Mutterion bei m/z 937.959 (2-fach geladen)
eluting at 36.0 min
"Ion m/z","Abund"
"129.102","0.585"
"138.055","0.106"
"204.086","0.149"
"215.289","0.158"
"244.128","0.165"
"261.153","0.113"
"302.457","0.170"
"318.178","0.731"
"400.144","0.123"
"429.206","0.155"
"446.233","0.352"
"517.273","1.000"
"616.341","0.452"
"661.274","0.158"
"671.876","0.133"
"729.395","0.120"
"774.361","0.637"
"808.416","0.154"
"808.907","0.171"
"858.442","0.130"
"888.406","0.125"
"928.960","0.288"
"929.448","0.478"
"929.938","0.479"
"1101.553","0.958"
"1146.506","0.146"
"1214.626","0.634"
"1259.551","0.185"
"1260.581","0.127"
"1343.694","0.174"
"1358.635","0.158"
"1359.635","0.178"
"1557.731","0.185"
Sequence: GSDSADKINEEIVAQGNK (99%)
Formula: C76H127N23O32 | Theoretical neutral mass: 1873.9017 Da | Intensity explained: 83% | Cleavages seen: 12 of 17 | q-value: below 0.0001 | Species: Nasonia vitripennis | Observed mass: 1873.903 Da | Order not fixed by the main ion series: G1-D3, S4-A5, N17-K18
Assigned peaks: 261.153 -> y2 | 318.178 -> y3 | 446.233 -> y4 | 517.273 -> y5 | 616.341 -> y6 | 1101.553 -> y10 | 1214.626 -> y11 | 671.876 -> y12^2 | 729.395 -> y13^2 | 808.416 -> y15^2 | 661.274 -> b7 | 774.361 -> b8 | 888.406 -> b9 | 1146.506 -> b11 | 1259.551 -> b12 | 1358.635 -> b13 | 1557.731 -> b15 | 129.102 -> y1-H2O | 244.128 -> y2-NH3 | 429.206 -> y4-NH3 | 400.144 -> b5-H2O | 928.960 -> precursor-H2O^2 | 929.448 -> precursor-NH3^2 | 1359.635 -> b13 iso1

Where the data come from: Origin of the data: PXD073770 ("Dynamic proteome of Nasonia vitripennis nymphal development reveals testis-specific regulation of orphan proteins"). The sample originates from Nasonia vitripennis. Protease used: trypsin. MS/MS acquired on Q Exactive HF.